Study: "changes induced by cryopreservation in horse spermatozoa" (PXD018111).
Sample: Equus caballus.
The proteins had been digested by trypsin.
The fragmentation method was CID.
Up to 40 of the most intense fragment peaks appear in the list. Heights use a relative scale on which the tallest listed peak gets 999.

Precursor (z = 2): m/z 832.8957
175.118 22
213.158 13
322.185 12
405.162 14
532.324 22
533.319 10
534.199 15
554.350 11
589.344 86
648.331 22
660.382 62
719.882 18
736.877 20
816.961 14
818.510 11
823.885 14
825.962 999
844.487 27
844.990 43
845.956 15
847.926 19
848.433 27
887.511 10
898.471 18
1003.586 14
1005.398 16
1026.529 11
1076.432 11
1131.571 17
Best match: STDTEEDNIAGPLFR
Estimated confidence: 99%
Runners-up: none
Modified residues: none
Explained intensity: 19%
Bond coverage: 8 of 14
Protein: Calcium-binding tyrosine phosphorylation-regulated protein (CABYR, A0A3Q2H8I8)
Species: Equus caballus
Measured neutral mass: 1663.777 Da
Stretches of unproven order: S1-T4, E6-D7, N8-I9, P12-L13
What each peak is: y1 (175.12); y2 (322.19); y4 (532.32); y5 (589.34); y6 (660.38); y8 (887.51); y10 (1131.57); b4 (405.16); b5 (534.20); b9 (1005.40); b10 (1076.43); prec-H2O 2+ (823.89)